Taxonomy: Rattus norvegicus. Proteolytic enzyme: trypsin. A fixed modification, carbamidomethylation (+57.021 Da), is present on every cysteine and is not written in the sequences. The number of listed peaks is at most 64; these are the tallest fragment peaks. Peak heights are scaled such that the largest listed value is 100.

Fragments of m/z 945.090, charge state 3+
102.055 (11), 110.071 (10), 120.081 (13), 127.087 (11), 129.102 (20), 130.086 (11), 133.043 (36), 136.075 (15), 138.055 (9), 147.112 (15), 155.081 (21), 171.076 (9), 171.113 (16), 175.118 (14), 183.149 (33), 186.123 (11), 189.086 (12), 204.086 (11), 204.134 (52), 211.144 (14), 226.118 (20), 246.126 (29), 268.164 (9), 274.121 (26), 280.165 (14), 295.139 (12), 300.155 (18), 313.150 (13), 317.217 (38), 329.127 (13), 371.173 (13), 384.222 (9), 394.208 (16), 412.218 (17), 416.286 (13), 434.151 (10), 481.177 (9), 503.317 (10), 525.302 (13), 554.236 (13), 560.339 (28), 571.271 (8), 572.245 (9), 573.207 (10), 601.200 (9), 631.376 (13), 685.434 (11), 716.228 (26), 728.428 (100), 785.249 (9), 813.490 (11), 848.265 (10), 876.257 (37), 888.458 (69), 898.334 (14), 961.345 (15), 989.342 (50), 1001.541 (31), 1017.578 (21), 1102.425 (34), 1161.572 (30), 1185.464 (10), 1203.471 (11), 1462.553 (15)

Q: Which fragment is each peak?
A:
728.43,y8
888.46,y9
204.13,y2
989.34,b8
317.22,y3
876.26,b7
133.04,C(cam) immonium
1102.43,b9
183.15,int. PL-CO
1001.54,y10
1161.57,y11
246.13,int. CI-CO
560.34,y6
716.23,b6
274.12,int. CI
155.08,int. GP
129.10,y1-H2O
226.12,int. PAG
412.22,int. PAGSV
171.11,int. LG
1462.55,b13
147.11,y1
961.35,a8
211.14,int. PL
416.29,y4
313.15,int. PAGS
525.30,int. PAGSVL
371.17,int. PLC
631.38,y7
329.13,int. CPA
189.09,a2
1203.47,b10
102.06,E immonium
127.09,int. GP-CO
186.12,y2-H2O
130.09,y1-NH3
110.07,H immonium
1185.46,b10-H2O
434.15,int. CIC
848.27,a7
503.32,y5
573.21,a5
268.16,int. GPL
601.20,b5

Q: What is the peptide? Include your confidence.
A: SECSHDCILTSDGPLCICPAGSVLGK
Confidence: secure
Competing matches: -

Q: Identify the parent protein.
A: Pro-epidermal growth factor (Egf, P07522), residues 407 to 432.

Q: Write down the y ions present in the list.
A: y1, y2, y3, y4, y5, y6, y7, y8, y9, y10 and y11.

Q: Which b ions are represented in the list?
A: b5, b6, b7, b8, b9, b10 and b13.